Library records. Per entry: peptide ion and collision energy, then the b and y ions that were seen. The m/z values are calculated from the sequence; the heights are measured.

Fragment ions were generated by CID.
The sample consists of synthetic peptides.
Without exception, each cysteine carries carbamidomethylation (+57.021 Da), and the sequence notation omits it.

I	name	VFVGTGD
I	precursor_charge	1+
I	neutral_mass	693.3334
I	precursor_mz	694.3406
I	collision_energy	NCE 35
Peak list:
• 247.144,70 b2
• 292.114,50 y3
• 346.213,110 b3
• 349.135,190 y4
• 403.234,110 b4
• 448.204,999 y5
• 504.282,330 b5
• 561.303,210 b6
• 595.272,60 y6
//

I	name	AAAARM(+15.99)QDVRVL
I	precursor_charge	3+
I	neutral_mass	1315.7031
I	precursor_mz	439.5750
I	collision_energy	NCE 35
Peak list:
• 143.081,70 b2
• 214.119,30 b3
• 358.679,10 b7++
• 387.271,20 y3
• 416.193,130 b8++
• 486.340,60 y4
• 516.785,60 y8++
• 552.303,260 y9++
• 588.292,999 b6
• 593.311,20 b11++
• 601.367,20 y5
• 623.340,110 y11++
//

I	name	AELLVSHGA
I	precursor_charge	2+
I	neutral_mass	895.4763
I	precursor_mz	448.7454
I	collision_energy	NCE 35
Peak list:
• 147.076,30 y2
• 201.087,549 b2
• 284.135,120 y3
• 314.171,509 b3
• 348.706,210 y7++
• 371.167,709 y4
• 375.711,20 b7++
• 404.222,70 b8++
• 413.227,80 y8++
• 427.255,599 b4
• 470.236,989 y5
• 526.324,430 b5
• 583.320,779 y6
• 613.356,70 b6
• 696.404,999 y7
• 750.414,90 b7
• 807.436,20 b8
//

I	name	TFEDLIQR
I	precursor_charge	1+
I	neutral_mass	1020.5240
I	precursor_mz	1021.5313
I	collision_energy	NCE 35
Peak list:
• 303.178,10 y2
• 378.166,10 b3
• 416.262,10 y3
• 493.193,40 b4
• 529.346,999 y4
• 606.277,130 b5
• 644.373,340 y5
• 719.361,70 b6
• 773.415,30 y6
• 920.484,30 y7
//

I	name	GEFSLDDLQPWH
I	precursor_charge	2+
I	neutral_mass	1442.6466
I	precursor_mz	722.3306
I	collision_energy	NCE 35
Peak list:
• 334.140,30 b3
• 342.156,40 y2
• 421.172,70 b4
• 439.209,999 y3
• 534.256,50 b5
• 567.267,140 y4
• 629.299,180 y10++
• 649.283,50 b6
• 680.352,70 y5
• 764.310,30 b7
• 795.378,100 y6
• 877.394,220 b8
• 910.405,300 y7
• 1005.452,699 b9
• 1023.489,80 y8
• 1110.521,80 y9
• 1257.590,10 y10
• 1288.584,20 b11
//

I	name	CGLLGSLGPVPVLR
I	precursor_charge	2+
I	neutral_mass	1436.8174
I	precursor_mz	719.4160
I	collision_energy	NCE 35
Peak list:
• 218.059,20 b2
• 288.203,70 y2
• 331.143,310 b3
• 444.228,120 b4
• 484.324,519 y4
• 497.806,20 y10++
• 501.249,60 b5
• 554.348,20 y11++
• 583.393,30 y5
• 588.281,90 b6
• 610.890,30 y12++
• 639.401,20 y13++
• 680.445,500 y6
• 701.365,549 b7
• 737.467,999 y7
• 758.387,150 b8
• 850.551,220 y8
• 937.583,200 y9
• 954.508,270 b10
• 994.604,549 y10
• 1107.688,160 y11
• 1150.629,110 b12
• 1263.713,70 b13
//

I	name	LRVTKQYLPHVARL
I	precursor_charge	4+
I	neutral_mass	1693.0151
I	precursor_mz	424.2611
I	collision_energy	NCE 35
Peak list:
• 229.658,86 y4++
• 235.658,69 b4++
• 270.192,103 b2
• 288.203,34 y2
• 297.180,17 b7+++
• 298.187,190 y5++
• 299.705,103 b5++
• 323.527,17 y8+++
• 346.714,999 y6++
• 359.240,482 y3
• 363.735,224 b6++
• 366.214,190 y9+++
• 369.261,69 b3
• 403.256,121 y7++
• 408.912,224 y10+++
• 412.912,500 b10+++
• 442.594,34 y11+++
• 445.266,69 b7++
• 445.935,69 b11+++
• 458.309,861 y4
• 469.614,34 b12+++
• 470.309,362 b4
• 475.617,86 y12+++
• 484.787,344 y8++
• 501.808,190 b8++
• 521.647,52 b13+++
• 527.651,155 y13+++
• 548.817,293 y9++
• 550.335,310 b9++
• 595.367,121 y5
• 598.404,672 b5
• 612.864,34 y10++
• 618.864,551 b10++
• 692.420,276 y6
• 805.504,17 y7
//

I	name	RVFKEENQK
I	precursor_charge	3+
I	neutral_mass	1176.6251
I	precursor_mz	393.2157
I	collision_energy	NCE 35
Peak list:
• 128.592,682 b2++
• 147.113,268 y1
• 195.111,219 y3++
• 256.177,268 b2
• 259.632,24 y4++
• 266.174,146 b4++
• 275.171,171 y2
• 324.153,97 y5++
• 330.695,536 b5++
• 388.201,609 y6++
• 389.214,49 y3
• 403.245,999 b3
• 452.238,341 b7++
• 461.735,317 y7++
• 511.269,73 y8++
• 516.267,609 b8++
• 518.257,341 y4
• 531.340,512 b4
• 647.299,512 y5
• 789.425,24 b6
//

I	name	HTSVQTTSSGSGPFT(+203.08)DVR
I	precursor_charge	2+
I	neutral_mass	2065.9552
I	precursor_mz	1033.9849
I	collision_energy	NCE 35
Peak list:
• 389.214,160 y3
• 425.214,60 b4
• 553.273,150 b5
• 569.772,100 y9++
• 613.288,70 y10++
• 654.321,200 b6
• 656.804,20 y11++
• 693.341,30 y4
• 755.368,80 b7
• 757.852,40 y13++
• 821.881,20 y14++
• 839.881,50 b15++
• 840.410,30 y5
• 842.400,20 b8
• 871.416,120 y15++
• 897.395,70 b16++
• 914.932,999 y16++
• 929.432,120 b9
• 946.929,170 b17++
• 965.455,100 y17++
• 986.454,250 b10
• 994.484,20 y7
• 1073.486,80 b11
• 1081.516,30 y8
• 1130.507,160 b12
• 1225.570,20 y10
• 1227.560,40 b13
• 1374.628,40 b14
• 1514.697,110 y13
• 1642.755,140 y14
• 1678.755,10 b15
• 1741.824,50 y15
• 1793.782,380 b16
• 1828.856,280 y16
• 1892.851,10 b17
//

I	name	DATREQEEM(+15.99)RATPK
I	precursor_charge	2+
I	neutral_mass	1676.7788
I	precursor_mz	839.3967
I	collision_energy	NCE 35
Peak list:
• 244.166,100 y2
• 345.213,170 y3
• 416.250,310 y4
• 444.220,30 b4
• 553.725,20 b9++
• 573.263,70 b5
• 631.775,10 b10++
• 667.294,20 b11++
• 701.321,70 b6
• 717.818,30 b12++
• 719.387,30 y6
• 746.365,30 y12++
• 766.344,20 b13++
• 781.883,559 y13++
• 830.364,999 b7
• 959.406,70 b8
• 977.472,20 y8
• 1105.531,100 y9
• 1106.442,30 b9
• 1234.573,20 y10
• 1262.543,40 b10
• 1333.580,90 b11
• 1390.674,30 y11
• 1434.628,400 b12
//

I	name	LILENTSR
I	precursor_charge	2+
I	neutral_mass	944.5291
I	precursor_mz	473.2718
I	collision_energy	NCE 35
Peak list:
• 227.175,300 b2
• 262.151,20 y2
• 340.259,60 b3
• 360.188,140 y6++
• 363.199,20 y3
• 606.284,170 y5
• 719.368,999 y6
• 832.452,10 y7
//

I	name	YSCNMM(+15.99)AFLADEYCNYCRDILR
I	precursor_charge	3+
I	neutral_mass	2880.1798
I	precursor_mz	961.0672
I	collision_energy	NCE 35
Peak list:
• 401.287,14 y3
• 411.133,14 b3
• 416.727,28 y6++
• 498.258,14 y7++
• 516.314,28 y4
• 525.176,56 b4
• 555.280,56 y8++
• 635.295,70 y9++
• 656.217,84 b5
• 672.415,42 y5
• 716.827,113 y10++
• 781.348,267 y11++
• 803.252,70 b6
• 832.446,84 y6
• 838.861,295 y12++
• 874.289,745 b7
• 930.922,999 y14++
• 995.509,28 y7
• 1004.456,802 y15++
• 1021.358,28 b8
• 1039.975,830 y16++
• 1109.552,28 y8
• 1113.492,858 y17++
• 1134.442,42 b9
• 1179.013,493 y18++
• 1183.444,42 b18++
• 1205.479,56 b10
• 1236.034,253 y19++
• 1240.957,56 b19++
• 1269.583,28 y9
• 1297.499,28 b20++
• 1316.049,380 y20++
• 1320.506,56 b11
• 1354.041,28 b21++
• 1359.566,141 y21++
• 1449.548,28 b12
• 1747.753,28 y13
//

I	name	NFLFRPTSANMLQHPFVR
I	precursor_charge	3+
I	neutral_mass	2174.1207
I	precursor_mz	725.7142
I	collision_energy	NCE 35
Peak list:
• 211.132,31 y3++
• 259.658,15 y4++
• 262.119,92 b2
• 274.187,46 y2
• 328.187,261 y5++
• 339.690,46 b5++
• 375.203,184 b3
• 388.216,31 b6++
• 392.217,61 y6++
• 421.256,61 y3
• 438.740,31 b7++
• 448.759,77 y7++
• 482.256,31 b8++
• 514.279,77 y8++
• 517.775,92 b9++
• 518.309,999 y4
• 522.271,77 b4
• 571.300,138 y9++
• 574.796,307 b10++
• 606.819,61 y10++
• 640.316,522 b11++
• 650.335,123 y11++
• 655.367,845 y5
• 678.372,138 b5
• 696.858,307 b12++
• 700.859,92 y12++
• 749.385,61 y13++
• 760.888,77 b13++
• 775.425,61 b6
• 783.426,661 y6
• 827.436,138 y14++
• 829.417,461 b14++
• 876.473,138 b7
• 877.943,61 b15++
• 896.510,169 y7
• 900.970,415 y15++
• 951.478,77 b16++
• 957.512,692 y16++
• 963.505,61 b8
• 1001.012,138 b17++
• 1027.551,46 y8
• 1031.046,61 y17++
• 1034.542,92 b9
• 1141.594,31 y9
• 1148.585,200 b10
• 1279.625,108 b11
• 1392.709,77 b12
• 1520.768,108 b13
//

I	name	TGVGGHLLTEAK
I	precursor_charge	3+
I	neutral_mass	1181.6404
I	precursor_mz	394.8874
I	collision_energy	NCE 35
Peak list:
• 147.113,30 y1
• 159.076,220 b2
• 218.150,230 y2
• 255.127,20 b6++
• 258.145,130 b3
• 311.669,30 b7++
• 315.166,30 b4
• 337.708,60 y6++
• 347.193,20 y3
• 368.211,30 b8++
• 406.237,40 y7++
• 418.735,10 b9++
• 434.748,50 y8++
• 448.240,50 y4
• 463.259,999 y9++
• 483.256,80 b10++
• 509.247,30 b6
• 512.793,829 y10++
• 518.775,30 b11++
• 541.304,769 y11++
• 561.324,60 y5
• 622.331,30 b7
• 674.408,30 y6
• 735.415,10 b8
//